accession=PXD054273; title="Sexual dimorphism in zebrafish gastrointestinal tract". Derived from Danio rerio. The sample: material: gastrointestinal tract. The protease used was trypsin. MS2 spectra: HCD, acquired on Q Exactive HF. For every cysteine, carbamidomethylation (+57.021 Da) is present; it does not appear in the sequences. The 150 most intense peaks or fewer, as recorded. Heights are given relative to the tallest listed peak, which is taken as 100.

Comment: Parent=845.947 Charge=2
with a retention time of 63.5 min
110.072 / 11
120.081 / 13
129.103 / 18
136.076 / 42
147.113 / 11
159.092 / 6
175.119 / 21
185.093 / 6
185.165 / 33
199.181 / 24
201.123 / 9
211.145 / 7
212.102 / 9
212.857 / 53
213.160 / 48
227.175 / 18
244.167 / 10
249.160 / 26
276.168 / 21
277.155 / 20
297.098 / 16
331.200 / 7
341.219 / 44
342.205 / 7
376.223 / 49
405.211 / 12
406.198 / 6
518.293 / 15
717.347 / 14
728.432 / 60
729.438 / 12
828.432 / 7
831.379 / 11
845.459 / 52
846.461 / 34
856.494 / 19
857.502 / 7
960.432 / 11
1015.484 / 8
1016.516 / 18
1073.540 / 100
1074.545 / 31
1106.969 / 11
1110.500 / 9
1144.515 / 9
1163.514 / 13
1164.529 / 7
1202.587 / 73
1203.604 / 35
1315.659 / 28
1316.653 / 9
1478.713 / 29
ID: VIYLEGCQPILETR [0.99]
Mods: only the fixed ones
Calculated mass: 1689.8760 Da
Intensity explained: 62%
Cleavages seen: 11 of 13
Termini: one end was not made by the enzyme
Residues whose order the peaks leave open: V1-I2, P9-I10
Explained peaks:
- imm Y, 136.076
- y(1)+, 175.119
- a(2)+, 185.165
- int IL-CO, 199.181
- int PI, 211.145
- b(2)+, 213.160
- int IL, 227.175
- int IY-CO, 249.160
- y(2)+, 276.168
- int IY, 277.155
- b(3)+, 376.223
- y(3)+, 405.211
- int YLE, 406.198
- y(4)+, 518.293
- y(6)+, 728.432
- y(6)+ isotope, 729.438
- y(7)+, 856.494
- y(7)+ isotope, 857.502
- y(8)+, 1016.516
- y(9)+, 1073.540
- y(9)+ isotope, 1074.545
- y(10)+, 1202.587
- y(11)+, 1315.659
- y(11)+ isotope, 1316.653
- y(12)+, 1478.713